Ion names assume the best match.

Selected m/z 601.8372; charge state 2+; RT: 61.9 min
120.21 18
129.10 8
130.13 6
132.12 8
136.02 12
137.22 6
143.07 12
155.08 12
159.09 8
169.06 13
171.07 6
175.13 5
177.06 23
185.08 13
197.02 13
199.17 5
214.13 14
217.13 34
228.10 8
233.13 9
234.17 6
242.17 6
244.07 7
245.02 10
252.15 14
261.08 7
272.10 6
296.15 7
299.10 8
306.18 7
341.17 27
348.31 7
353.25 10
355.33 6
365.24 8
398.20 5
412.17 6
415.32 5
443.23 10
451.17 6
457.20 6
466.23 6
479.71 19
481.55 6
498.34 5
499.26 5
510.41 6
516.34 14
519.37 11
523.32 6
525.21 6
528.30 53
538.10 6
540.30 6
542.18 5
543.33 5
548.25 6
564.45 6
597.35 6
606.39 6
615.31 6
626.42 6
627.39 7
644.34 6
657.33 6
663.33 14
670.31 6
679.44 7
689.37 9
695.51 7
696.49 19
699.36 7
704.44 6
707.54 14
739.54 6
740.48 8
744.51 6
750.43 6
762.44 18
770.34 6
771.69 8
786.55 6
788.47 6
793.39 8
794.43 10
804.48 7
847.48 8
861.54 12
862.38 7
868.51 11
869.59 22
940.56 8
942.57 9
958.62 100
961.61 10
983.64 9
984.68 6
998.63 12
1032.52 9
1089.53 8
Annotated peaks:
155.08 → y1 +K(+8)
252.15 → y2 +P
353.25 → y3 +T
516.34 → y4 +Y
663.33 → y5 +F
762.44 → y6 +V
861.54 → y7 +V
958.62 → y8 +P
479.71 → y8²⁺
528.30 → y9²⁺ +P
245.02 → b2 +FP
540.30 → b5 +PVV
498.34 → y4-H2O
744.51 → y6-H2O
940.56 → y8-H2O
217.13 → a2
136.02 → imm(Y)
862.38 → y7 13C
Peptide matches:
- FPPVVFYTPK(+8) 99%
Theoretical neutral mass: 1201.6627 Da; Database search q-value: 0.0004; Protein: Pre-mRNA-processing-splicing factor 8 (PRPF8, Q6P2Q9); Residues: 1311-1320; Observed mass: 1201.660 Da; Order not shown by the fragments: none

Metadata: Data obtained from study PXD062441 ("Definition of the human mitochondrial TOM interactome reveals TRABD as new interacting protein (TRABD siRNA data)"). Derived from Homo sapiens. Sample details: strain: HEK293 Flp-In T-REx; material: whole cell lysate; medium: SILAC DMEM high glucose with 10% dialyzed FBS; time: 72 h after siRNA transfection; silac mix: TRABD siRNA versus non-targeting siRNA. Proteolysis: trypsin. These are HCD spectra acquired on Orbitrap Ascend. Expect fragment mass errors of up to 0.5 m/z.